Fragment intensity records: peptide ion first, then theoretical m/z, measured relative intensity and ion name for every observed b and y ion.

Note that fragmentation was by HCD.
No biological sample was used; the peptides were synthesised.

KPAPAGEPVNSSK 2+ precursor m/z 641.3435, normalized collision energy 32
147.1128   17 "y1"
226.1550   29 "b2"
234.1448   19 "y2"
297.1921   42 "b3"
321.1768   14 "y3"
435.2198   13 "y4"
493.2511   87 "y10 2+"
528.7697   12 "y11 2+"
577.2960   23 "y12 2+"
631.3409   44 "y6"
651.3461   23 "b7"
817.4050   18 "y8"
847.4672   16 "b9"
888.4421   23 "y9"
961.5101   10 "b10"
985.4949   100 "y10"
1048.5422   11 "b11"
1056.5320   47 "y11"
1135.5742   4 "b12"
1153.5848   37 "y12"

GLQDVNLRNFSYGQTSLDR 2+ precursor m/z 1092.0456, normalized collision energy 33
171.1128   2 "b2"
175.1190   68 "y1"
290.1459   4 "y2"
299.1714   3 "b3"
414.1983   8 "b4"
490.2620   7 "y4"
513.2667   3 "b5"
591.3097   5 "y5"
740.3937   2 "b7"
776.3897   8 "y7"
778.8944   6 "y13 2+"
835.9159   5 "y14 2+"
885.4501   100 "y15 2+"
896.4948   7 "b8"
939.4531   5 "y8"
942.9636   6 "y16 2+"
1026.4851   10 "y9"
1063.5349   2 "y18 2+"
1157.6062   2 "b10"
1173.5535   6 "y10"
1244.6382   3 "b11"
1287.5964   16 "y11"
1407.7015   2 "b12"
1464.7230   2 "b13"
1592.7816   2 "b14"
1693.8292   2 "b15"

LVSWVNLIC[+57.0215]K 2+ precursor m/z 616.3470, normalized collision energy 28
147.1128   8 "y1"
213.1598   48 "b2"
300.1918   16 "b3"
307.1435   20 "y2"
420.2275   11 "y3"
466.7548   3 "y7 2+"
486.2711   3 "b4"
510.2708   5 "y8 2+"
533.3116   5 "y4"
559.8050   5 "y9 2+"
585.3395   2 "b5"
647.3545   28 "y5"
746.4229   66 "y6"
932.5023   26 "y7"
1019.5342   100 "y8"
1118.6027   9 "y9"